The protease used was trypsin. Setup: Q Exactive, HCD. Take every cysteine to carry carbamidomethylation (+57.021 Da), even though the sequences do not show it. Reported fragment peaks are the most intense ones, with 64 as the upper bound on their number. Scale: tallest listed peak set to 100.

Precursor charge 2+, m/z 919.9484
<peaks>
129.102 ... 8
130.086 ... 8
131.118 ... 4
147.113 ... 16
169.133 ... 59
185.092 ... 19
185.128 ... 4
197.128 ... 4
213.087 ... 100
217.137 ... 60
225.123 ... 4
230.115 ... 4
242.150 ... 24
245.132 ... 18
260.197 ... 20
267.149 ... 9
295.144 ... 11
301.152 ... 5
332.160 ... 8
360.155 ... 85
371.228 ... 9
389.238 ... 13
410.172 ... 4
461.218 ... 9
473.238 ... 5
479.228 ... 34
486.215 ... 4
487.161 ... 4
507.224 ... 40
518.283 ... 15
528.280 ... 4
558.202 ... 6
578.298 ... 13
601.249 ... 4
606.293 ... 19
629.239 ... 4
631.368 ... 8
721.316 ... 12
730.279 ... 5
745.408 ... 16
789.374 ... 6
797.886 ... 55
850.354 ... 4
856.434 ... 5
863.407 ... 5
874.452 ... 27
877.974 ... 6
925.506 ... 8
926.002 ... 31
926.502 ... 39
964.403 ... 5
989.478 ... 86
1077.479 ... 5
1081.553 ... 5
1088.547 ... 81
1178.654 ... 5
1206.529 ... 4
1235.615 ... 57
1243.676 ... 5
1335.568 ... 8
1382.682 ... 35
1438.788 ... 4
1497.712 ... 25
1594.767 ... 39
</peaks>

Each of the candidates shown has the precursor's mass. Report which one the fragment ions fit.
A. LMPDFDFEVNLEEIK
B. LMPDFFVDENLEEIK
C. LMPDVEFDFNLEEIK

LMPDFFVDENLEEIK, labeled B. Totals of matched b and y ions: 13 for A, 16 for B and 12 for C.

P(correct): 99%
Assignments: y1-H2O (129.102), y1-NH3 (130.086), y1 (147.113), int PD-CO (185.092), int PD (213.087), a2 (217.137), b2 (245.132), y2 (260.197), int FF-CO (267.149), int FF (295.144), int PDF (360.155), y3-H2O (371.228), y3 (389.238), int DFF (410.172), int PDFF (507.224), y4 (518.283), int PDFFV (606.293), y5 (631.368), int PDFFVD (721.316), y6 (745.408), y13-NH3²⁺ (789.374), y13²⁺ (797.886), y7-H2O (856.434), y14²⁺ (863.407), y7 (874.452), y8 (989.478), y9 (1088.547), y10 (1235.615), y11 (1382.682), y12 (1497.712), y13 (1594.767)